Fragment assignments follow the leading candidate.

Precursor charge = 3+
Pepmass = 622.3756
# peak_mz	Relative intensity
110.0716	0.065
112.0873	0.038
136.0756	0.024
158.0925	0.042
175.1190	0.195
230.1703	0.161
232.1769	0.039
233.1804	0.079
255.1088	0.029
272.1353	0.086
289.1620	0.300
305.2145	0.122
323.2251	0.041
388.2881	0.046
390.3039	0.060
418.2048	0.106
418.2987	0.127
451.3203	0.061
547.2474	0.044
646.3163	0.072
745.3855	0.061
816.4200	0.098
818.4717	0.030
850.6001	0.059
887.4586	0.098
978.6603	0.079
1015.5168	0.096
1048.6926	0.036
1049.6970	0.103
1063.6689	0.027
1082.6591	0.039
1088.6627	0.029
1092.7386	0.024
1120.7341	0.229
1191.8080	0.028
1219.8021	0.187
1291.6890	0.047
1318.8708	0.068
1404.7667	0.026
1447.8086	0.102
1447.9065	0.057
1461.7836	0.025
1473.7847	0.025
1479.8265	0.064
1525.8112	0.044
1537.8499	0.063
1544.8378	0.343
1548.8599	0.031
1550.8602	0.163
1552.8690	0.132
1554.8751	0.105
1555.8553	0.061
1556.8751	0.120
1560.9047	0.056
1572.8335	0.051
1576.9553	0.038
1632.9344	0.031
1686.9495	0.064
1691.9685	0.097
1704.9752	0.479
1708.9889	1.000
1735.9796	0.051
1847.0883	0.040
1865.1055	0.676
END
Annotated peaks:
175.1190,y1 +R
289.1620,y2 +N
418.2048,y3 +E
547.2474,y4 +E
646.3163,y5 +V
745.3855,y6 +V
816.4200,y7 +A
887.4586,y8 +A
1015.5168,y9 +Q
1447.8086,y10 +K(+304.21)
418.2987,b1 +(+304.21)-L
850.6001,b2 +K(+304.21)
978.6603,b3 +Q
1049.6970,b4 +A
1120.7341,b5 +A
1219.8021,b6 +V
1318.8708,b7 +V
1447.9065,b8 +E
1576.9553,b9 +E
158.0925,y1-NH3
272.1353,y2-NH3
390.3039,a1
1092.7386,a5
1191.8080,a6
1865.1055,precursor
112.0873,R-NH3 immonium
305.2145,tag ion
Candidate sequences:
1. (+304.21)-LK(+304.21)QAAVVEENR (confident, 99%)
Elemental formula: C69[13C]14H143N19[15N]4O24 | Calculated monoisotopic mass: 1864.1027 Da | Precursor error: +1.2 ppm | Protein: Myomesin-3 (MYOM3, A0A9F2N3M7) | Protein positions: 1305-1315 | Precursor neutral mass: 1864.105 Da | Stretches of unproven order: none

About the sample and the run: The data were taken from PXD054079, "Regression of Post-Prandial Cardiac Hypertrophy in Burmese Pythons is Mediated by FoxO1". The biological source of the sample is Python bivittatus. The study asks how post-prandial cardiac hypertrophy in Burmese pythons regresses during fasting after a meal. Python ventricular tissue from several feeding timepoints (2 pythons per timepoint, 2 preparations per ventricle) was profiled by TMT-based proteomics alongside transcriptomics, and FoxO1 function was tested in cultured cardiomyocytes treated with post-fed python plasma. The sample: material: heart ventricle tissue; mixed: pooled feeding timepoints (TMT multiplex). Enzyme used for proteolysis: trypsin. Spectra were acquired on Q Exactive HF-X. These are deconvoluted peaks, so an ion of higher charge, the precursor included, can appear at its 1+ m/z.